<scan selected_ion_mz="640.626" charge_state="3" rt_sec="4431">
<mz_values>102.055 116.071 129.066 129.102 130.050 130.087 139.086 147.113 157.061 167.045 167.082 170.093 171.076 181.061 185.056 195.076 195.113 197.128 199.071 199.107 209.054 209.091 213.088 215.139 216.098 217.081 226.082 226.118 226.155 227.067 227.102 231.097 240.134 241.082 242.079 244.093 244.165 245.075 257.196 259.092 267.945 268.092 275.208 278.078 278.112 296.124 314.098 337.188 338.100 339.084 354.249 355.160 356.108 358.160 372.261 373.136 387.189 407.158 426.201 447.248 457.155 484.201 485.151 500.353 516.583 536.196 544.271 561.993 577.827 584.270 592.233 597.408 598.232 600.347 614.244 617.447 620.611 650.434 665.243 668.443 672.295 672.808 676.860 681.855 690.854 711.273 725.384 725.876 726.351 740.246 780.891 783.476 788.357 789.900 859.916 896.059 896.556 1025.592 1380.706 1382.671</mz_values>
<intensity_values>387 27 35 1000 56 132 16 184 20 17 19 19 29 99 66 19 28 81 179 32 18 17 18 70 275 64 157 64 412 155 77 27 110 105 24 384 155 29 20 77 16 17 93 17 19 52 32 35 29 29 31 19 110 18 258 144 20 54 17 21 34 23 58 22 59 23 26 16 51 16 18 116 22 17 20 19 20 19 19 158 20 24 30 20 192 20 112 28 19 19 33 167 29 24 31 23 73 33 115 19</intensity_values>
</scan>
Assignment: NEEPS[Phospho]EEEIDAPKPKK
Conf.: very high, 99%
Other candidates: nothing close
PTMs: phosphorylation on S5 | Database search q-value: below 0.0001 | Species: Homo sapiens | Order not fixed by the main ion series: N1-E2, P4-E6
Labelled peaks: 102.055: immonium E | 129.102: y1-H2O | 130.087: y1-NH3 | 147.113: y1 | 216.098: a2 | 226.082: b2-H2O | 227.067: b2-NH3 | 244.093: b2 | 257.196: y2-H2O | 275.208: y2 | 354.249: y3-H2O | 356.108: b3-NH3 | 358.160: internal EID | 372.261: y3 | 373.136: b3 | 500.353: y4 | 516.583: y13+++ | 577.827: y10++ | 597.408: y5 | 668.443: y6 | 676.860: y12-H3PO4++ | 725.384: y13-H3PO4++ | 783.476: y7 | 789.900: y14-H3PO4++ | 896.556: y8 | 1025.592: y9

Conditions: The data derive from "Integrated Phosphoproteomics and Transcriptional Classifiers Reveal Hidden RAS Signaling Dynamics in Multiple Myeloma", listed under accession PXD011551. Species: Homo sapiens. Experimental condition: health: multiple myeloma; strain: AMO-1; extract: phosphopeptide enrichment (Fe3+-IMAC). The digestion used trypsin. The measurements used Q Exactive Plus as the mass spectrometer and HCD for fragmentation.